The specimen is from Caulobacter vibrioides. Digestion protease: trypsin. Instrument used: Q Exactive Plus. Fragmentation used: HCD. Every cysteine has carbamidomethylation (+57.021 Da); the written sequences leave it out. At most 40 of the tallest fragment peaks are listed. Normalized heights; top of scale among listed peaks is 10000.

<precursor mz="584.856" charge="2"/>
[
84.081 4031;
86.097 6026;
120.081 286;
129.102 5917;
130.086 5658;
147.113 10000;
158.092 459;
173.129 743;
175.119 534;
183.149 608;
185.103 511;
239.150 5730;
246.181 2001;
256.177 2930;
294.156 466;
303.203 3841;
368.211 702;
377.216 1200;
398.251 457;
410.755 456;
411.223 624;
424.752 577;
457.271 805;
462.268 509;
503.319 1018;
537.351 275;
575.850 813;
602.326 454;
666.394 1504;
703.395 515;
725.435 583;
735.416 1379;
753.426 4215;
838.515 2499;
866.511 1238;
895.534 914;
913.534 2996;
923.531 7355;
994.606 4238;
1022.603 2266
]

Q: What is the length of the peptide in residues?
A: It has 11 residues.

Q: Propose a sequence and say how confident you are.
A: VRPLAESIGVK
Chance of being right: 0.99
Alternative assignments: none close

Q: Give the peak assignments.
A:
y1	147.113
y2	246.181
y3	303.203
y5	503.319
y7	703.395
y9	913.534
y9(2+)	457.271
b2	256.177
b5	537.351
b6	666.394
b7	753.426
b7(2+)	377.216
b8	866.511
b9	923.531
b9(2+)	462.268
b10	1022.603
y1-H2O	129.102
y1-NH3	130.086
b2-NH3	239.150
b7-H2O	735.416
b7-H2O(2+)	368.211
b8-H2O(2+)	424.752
a7	725.435
a8	838.515
a9	895.534
a10	994.606
precursor-H2O(2+)	575.850
int. PLAE	411.223
imm. K-NH3	84.081
imm. L/I	86.097

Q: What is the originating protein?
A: Enoyl-[acyl-carrier-protein] reductase [NADH] (fabI, A0A0H3CEH0), residues 57 to 67.

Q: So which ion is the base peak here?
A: The peak at m/z 147.113 is the ion y1, which here means the last residue (K), charge 1+.

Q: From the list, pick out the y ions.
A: y1, y2, y3, y5, y7 and y9.